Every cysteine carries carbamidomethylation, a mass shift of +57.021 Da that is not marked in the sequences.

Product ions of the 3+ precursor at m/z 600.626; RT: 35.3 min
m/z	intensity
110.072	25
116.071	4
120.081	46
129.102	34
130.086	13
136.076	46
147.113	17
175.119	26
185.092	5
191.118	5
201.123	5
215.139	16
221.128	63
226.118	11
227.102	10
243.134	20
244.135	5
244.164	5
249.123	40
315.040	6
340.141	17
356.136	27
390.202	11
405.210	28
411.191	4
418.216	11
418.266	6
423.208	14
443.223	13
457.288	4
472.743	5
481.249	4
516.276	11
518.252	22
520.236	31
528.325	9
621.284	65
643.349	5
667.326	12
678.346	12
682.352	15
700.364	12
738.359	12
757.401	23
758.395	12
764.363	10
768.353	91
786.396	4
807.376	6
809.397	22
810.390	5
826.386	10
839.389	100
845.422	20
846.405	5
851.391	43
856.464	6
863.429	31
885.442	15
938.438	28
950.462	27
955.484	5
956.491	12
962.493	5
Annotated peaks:
| m/z | ion |
|---|---|
| 175.119 | y1 +R |
| 405.210 | y3 +TE |
| 520.236 | y4 +D |
| 621.284 | y5 +T |
| 768.353 | y6 +F |
| 839.389 | y7 +A |
| 411.191 | y7-H2O^2 |
| 481.249 | int(YVAF) |
| 120.081 | Imm-F |
| 136.076 | Imm-Y |
Leading candidate: [Acetyl]-NRTTPSYVAFTDTER
Estimated confidence: high, 90%
Mods: acetylation on the N-terminus
Elemental formula: C77H118N22O28
Share of listed intensity explained: 36%

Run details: Sample: Homo sapiens. Ion dissociation was performed by HCD.